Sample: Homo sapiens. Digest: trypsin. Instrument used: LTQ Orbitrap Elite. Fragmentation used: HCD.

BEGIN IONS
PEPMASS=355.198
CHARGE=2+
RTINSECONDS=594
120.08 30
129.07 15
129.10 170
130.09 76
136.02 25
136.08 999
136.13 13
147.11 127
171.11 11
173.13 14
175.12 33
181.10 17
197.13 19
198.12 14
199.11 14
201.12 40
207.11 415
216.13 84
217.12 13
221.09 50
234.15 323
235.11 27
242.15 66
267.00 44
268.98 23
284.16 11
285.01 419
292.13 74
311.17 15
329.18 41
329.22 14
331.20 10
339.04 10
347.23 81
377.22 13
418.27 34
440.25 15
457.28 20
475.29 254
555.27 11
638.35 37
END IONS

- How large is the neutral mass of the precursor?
  That works out to 708.381 Da: (m/z − 1.00728) × 2.

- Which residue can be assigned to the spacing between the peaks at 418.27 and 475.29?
  The match is glycine (G): gap 57.02, residue mass 57.02.

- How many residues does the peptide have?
  7 amino acid residues.

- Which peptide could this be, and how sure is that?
  * AYGALSK | firm

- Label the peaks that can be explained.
  129.07 [internal GA]; 129.10 [y(1)-18]; 130.09 [y(1)-17]; 136.08 [Imm-Y]; 147.11 [y(1)]; 201.12 [y(4)-17^2]; 207.11 [a(2)]; 216.13 [y(2)-18]; 217.12 [y(2)-17]; 221.09 [internal YG]; 234.15 [y(2)]; 235.11 [b(2)]; 242.15 [internal GAL]; 292.13 [b(3)]; 329.18 [internal GALS]; 329.22 [y(3)-18]; 347.23 [y(3)]; 418.27 [y(4)]; 457.28 [y(5)-18]; 475.29 [y(5)]; 638.35 [y(6)]

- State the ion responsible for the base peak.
  The annotation at m/z 136.08 is Imm-Y, which stands for the immonium ion of tyrosine.

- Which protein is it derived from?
  Zinc finger protein 668 (ZNF668, Q96K58), residues 148 to 154.